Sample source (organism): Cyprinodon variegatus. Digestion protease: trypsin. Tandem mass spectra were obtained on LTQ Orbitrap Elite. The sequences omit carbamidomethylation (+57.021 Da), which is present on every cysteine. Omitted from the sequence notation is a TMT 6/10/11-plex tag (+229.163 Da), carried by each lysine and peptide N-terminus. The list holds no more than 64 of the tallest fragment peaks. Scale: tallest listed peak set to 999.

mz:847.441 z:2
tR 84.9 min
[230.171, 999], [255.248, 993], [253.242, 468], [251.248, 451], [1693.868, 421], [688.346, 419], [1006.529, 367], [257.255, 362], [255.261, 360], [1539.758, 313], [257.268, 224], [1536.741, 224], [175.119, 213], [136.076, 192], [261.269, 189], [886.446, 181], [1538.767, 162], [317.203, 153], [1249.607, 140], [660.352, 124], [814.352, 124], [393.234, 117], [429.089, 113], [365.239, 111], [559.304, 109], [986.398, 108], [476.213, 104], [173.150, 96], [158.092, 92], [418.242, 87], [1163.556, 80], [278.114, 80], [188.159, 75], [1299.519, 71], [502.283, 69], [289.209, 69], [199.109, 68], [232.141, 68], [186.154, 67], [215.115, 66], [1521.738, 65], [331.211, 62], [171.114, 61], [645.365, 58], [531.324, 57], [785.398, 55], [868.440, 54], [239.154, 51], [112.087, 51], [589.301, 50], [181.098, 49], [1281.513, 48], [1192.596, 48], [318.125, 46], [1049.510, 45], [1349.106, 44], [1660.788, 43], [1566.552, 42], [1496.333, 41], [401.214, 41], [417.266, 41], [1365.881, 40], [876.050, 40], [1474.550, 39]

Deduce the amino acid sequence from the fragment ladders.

The neutral mass is 1692.867 Da for the 2+ precursor at m/z 847.441.

Reading from the C-terminal end, the y series starts at water plus a proton (19.018):
y1 175.119: +156.101 = R
y2 232.141: +57.022 = G
y3 331.211: +99.070 = V
y4 418.242: +87.031 = S
y5 531.324: +113.082 = L/I
y6 645.365: +114.041 = N
y(n) 1006.529: +361.164 = an unread stretch
y(n) 1192.596: +186.067 = maybe W, or A + D, or E + G; order not shown
y(n) 1249.607: +57.011 = G
MH+ minus the last y ion: 444.27 = maybe N + T, or Q + S, after taking off the terminal +229.16; order not shown

The b series goes from the N-terminus, and its starting value is a proton (1.007):
b1 317.203: +316.196 = S with the terminal +229.16
b3 502.283: +185.080 = maybe A + N, or G + Q; order not shown
b4 559.304: +57.021 = G
b5 688.346: +129.042 = E
b6 785.398: +97.052 = P
b7 886.446: +101.048 = T
b8 1049.510: +163.064 = Y
b9 1163.556: +114.046 = N

The complement of y 1249.607 lies 128.07 from b 317.203: Q

Calculated mass 1692.863 Da; matched peptide SQGGEPTYNISVGR. The masses do not tell L from I, so that choice is not read from the ladders.

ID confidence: confident, 99%
Fragment matches: tag ion 230.171, parent 1693.868, b5 688.346, y9 1006.529, y1 175.119, imm(Y) 136.076, b7 886.446, b1 317.203, y12 1249.607, a5 660.352, b4 559.304, PTYN internal 476.213, y1-NH3 158.092, y4 418.242, b9 1163.556, b3 502.283, a1 289.209, y2 232.141, y2-NH3 215.115, y3 331.211, y6 645.365, y5 531.324, b6 785.398, b7-H2O 868.440, imm(R-NH3) 112.087, PTYNI internal 589.301, y11 1192.596, b8 1049.510, y4-NH3 401.214, a2 417.266